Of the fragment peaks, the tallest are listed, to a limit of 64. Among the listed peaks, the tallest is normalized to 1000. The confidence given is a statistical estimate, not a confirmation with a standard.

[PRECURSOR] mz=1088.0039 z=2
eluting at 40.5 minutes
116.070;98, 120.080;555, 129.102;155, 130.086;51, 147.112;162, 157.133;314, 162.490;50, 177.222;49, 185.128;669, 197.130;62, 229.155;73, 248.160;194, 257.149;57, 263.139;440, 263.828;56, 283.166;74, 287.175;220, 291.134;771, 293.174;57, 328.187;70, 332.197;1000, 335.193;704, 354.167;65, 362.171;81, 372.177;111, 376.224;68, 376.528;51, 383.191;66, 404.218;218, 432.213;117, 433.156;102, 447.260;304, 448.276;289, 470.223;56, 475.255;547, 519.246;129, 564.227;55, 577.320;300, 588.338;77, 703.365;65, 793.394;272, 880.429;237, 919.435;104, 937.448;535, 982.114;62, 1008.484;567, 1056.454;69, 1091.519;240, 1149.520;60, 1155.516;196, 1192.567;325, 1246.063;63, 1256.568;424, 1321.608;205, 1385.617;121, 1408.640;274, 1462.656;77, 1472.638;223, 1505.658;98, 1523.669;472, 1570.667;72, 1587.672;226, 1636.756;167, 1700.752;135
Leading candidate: AIFE(me)IDSETM(ox)AGSSEEISTK [90%]
Precursor error: -0.2 ppm | Share of listed intensity explained: 88% | Backbone bonds with an ion: 17 of 19 | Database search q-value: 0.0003 | Precursor neutral mass: 2173.993 Da | Residues the ladder does not order: A1-I2, S14-E15
Annotated peaks: Imm-F at 120.08, y1-H2O at 129.10, y1-NH3 at 130.09, y1 at 147.11, a2 at 157.13, b2 at 185.13, internal E(me)I-CO at 229.16, y2 at 248.16, internal E(me)I at 257.15, internal FE(me)-CO at 263.14, internal FE(me) at 291.13, b3 at 332.20, y3 at 335.19, internal E(me)ID-H2O at 354.17, internal E(me)ID at 372.18, internal IFE(me) at 404.22, internal DSET at 433.16, a4 at 447.26, y4 at 448.28, b4 at 475.26, internal FE(me)ID at 519.25, y5 at 577.32, b5 at 588.34, b6 at 703.37, y7 at 793.39, y8 at 880.43, b8 at 919.44, y9 at 937.45, y10 at 1008.48, y11-CH4SO at 1091.52, b10-H2O at 1149.52, y11 at 1155.52, y12-CH4SO at 1192.57, y12 at 1256.57, y13-CH4SO at 1321.61, y13 at 1385.62, y14-CH4SO at 1408.64, y14 at 1472.64, y15-CH4SO at 1523.67, y15 at 1587.67, y16-CH4SO at 1636.76, y16 at 1700.75

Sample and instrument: The analysed material came from Prevotella intermedia ATCC 25611 = DSM 20706. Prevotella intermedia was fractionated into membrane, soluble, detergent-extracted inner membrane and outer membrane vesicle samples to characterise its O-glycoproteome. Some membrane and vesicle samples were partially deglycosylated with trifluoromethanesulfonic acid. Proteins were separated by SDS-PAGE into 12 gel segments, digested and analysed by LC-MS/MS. Sample details: strain: ATCC 25611. Protease for the digest: trypsin. Analysis was carried out on Orbitrap Fusion Lumos.